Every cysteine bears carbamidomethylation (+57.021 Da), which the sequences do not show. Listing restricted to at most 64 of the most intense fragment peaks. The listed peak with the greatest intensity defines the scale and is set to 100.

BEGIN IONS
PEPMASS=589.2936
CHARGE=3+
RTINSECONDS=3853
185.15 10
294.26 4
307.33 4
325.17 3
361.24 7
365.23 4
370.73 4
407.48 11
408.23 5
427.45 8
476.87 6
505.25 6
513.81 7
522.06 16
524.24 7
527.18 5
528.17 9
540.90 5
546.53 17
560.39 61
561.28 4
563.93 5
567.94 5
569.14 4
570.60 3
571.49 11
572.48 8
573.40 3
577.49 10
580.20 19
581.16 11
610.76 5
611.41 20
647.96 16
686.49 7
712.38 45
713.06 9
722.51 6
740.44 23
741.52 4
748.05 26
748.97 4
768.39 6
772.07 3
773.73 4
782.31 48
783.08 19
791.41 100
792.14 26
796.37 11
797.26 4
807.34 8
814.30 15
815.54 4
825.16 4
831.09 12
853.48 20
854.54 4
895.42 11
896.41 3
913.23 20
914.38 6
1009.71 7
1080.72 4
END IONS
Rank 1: SPSAEDVAGVLESYHAK[Label:13C(6)] 0.99
Formula: C70[13C]6H118N20O28; Monoisotopic mass: 1764.8626 Da; Precursor mass error: -2.0 ppm; Explained intensity: 58%; Species: Mus musculus; Neutral mass: 1764.859 Da
Matched peaks: y15 2+ at 791.41 | y16 3+ at 560.39 | y13 2+ at 712.38 | y14 2+ at 748.05 | y6 at 740.44 | y7 at 853.48 | y5 at 611.41 | y12 2+ at 647.96 | b9 at 814.30 | y16-H2O 2+ at 831.09 | b9-H2O at 796.37 | b10-H2O at 895.42 | b2 at 185.15 | y15 3+ at 528.17 | y7 2+ at 427.45 | b16 2+ at 807.34 | y9 at 1009.71 | y4 at 524.24 | b11 2+ at 513.81 | y3 at 361.24 | y8 2+ at 476.87 | y10 2+ at 540.90 | b9-H2O iso1 at 797.26 | y7 iso1 at 854.54 | y6 iso1 at 741.52 | y10 at 1080.72 | b10-H2O iso1 at 896.41 | b4-H2O at 325.17 | b15 2+ at 772.07

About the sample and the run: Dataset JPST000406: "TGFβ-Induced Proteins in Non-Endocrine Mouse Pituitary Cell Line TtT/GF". Source species: Mus musculus. The sample: strain: TtT/GF; material: cultured cells; silac mix: vehicle (light) and TGFβ (heavy); fraction: fraction 5. Digestion of the proteins employed trypsin. Mass spectrometer: LTQ Orbitrap. MS2 resolution: low (0.5 m/z tolerance).